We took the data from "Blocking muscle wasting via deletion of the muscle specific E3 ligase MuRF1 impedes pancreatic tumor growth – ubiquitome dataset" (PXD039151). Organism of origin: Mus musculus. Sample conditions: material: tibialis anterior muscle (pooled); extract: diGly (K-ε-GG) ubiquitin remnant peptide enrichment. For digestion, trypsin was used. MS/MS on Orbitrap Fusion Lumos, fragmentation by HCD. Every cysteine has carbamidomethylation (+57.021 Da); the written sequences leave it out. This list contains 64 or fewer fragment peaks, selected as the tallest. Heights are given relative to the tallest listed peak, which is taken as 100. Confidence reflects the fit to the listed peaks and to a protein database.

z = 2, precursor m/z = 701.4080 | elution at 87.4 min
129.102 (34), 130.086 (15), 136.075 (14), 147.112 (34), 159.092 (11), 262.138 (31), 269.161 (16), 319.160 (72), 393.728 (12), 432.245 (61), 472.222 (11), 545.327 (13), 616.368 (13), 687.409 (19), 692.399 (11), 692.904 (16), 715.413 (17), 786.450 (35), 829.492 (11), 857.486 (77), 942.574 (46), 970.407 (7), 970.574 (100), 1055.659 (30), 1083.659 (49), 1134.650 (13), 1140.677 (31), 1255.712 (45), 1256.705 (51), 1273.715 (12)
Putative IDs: none found